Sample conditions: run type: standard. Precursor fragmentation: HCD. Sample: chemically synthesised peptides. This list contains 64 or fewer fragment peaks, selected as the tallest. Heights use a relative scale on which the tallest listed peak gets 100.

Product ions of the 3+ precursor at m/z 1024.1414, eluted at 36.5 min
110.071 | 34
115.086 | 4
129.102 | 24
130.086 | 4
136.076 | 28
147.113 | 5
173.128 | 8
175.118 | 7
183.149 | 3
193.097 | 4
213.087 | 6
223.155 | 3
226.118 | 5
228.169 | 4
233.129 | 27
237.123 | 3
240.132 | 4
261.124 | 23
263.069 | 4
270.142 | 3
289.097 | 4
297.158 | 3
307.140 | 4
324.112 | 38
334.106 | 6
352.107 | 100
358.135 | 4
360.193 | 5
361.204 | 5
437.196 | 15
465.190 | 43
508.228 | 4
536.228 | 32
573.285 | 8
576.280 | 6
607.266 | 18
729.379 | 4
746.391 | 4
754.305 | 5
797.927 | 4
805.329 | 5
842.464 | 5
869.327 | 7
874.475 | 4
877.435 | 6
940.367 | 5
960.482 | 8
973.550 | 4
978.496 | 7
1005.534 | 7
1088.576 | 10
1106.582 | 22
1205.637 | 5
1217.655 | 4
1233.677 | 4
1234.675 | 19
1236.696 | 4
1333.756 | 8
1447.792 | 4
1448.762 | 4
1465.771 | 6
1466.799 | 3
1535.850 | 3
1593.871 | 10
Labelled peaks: y(1) = 147.113, y(3) = 361.204, y(5) = 573.285, y(6) = 729.379, y(7) = 842.464, y(8) = 1005.534, y(9) = 1106.582, y(10) = 1234.675, y(11) = 1333.756, y(13) = 1593.871, y(1)-H2O = 129.102, y(1)-NH3 = 130.086, y(9)-H2O = 1088.576, y(10)-NH3 = 1217.655, DANG internal = 358.135, PYV internal = 360.193, imm(H) = 110.071, imm(Y) = 136.076
Shortlist:
- C[Carbamidomethyl]AHLAAMDANGYSDPYVKTYLRPDVDK (90%)
Calculated monoisotopic mass: 3069.4324 Da; Mass error: -9.8 ppm; Matched intensity: 30%; Backbone bonds with an ion: 10 of 26